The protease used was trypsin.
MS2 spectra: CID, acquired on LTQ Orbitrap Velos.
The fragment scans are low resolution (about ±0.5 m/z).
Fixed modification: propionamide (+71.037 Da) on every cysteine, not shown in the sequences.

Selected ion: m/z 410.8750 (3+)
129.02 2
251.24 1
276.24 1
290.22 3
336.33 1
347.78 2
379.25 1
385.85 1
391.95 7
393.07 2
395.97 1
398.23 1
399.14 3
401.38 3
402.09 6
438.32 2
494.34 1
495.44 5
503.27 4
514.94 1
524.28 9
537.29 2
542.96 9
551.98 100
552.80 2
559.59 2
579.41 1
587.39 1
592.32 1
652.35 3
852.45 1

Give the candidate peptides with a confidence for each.
GAIHLSDENFK (99%)

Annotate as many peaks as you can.
551.98 y9(2+)
542.96 b10(2+) or y9-H2O(2+)
391.95 y10(3+)
495.44 y8(2+)
652.35 y5
290.22 b6(2+)
537.29 y4
852.45 y7

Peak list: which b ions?
b6.

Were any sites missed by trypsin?
Missed cleavages: none.

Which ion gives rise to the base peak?
That's y9(2+) at m/z 551.98, in other words the last 9 residues (IHLSDENFK), charge 2+.

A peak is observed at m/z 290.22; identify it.
Ion: b6(2+). m/z: 290.22. Corresponds to the first 6 residues (GAIHLS), charge 2+.